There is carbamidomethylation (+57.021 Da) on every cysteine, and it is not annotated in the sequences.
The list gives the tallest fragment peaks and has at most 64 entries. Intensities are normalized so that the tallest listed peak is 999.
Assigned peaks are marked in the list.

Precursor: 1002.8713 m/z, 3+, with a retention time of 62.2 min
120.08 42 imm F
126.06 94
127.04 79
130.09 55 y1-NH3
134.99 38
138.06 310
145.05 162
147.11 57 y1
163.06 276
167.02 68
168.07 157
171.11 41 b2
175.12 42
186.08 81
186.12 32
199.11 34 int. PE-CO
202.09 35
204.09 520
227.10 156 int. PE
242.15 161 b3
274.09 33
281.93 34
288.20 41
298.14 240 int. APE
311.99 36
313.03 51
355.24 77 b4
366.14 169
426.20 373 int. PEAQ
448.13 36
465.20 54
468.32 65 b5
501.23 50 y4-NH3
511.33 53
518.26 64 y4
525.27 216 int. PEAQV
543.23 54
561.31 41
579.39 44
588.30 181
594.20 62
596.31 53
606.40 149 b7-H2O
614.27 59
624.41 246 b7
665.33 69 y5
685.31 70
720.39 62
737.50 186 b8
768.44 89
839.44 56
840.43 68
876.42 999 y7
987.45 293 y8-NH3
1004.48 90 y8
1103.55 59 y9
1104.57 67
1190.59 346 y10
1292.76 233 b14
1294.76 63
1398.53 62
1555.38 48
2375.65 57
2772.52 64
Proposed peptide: GLALLGVLGDLQAAPEAQVSVQPNFQQDK 0.99
Precursor error: +3.3 ppm
Explained intensity: 54%
Backbone bonds with an ion: 14 of 28
Precursor neutral mass: 3005.592 Da
Residues whose order the peaks leave open: G1-L2, G6-V7, G9-A14, P15-V19, P23-N24, Q26-D28

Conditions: Origin (species): Homo sapiens. The experiment used HCD for fragmentation.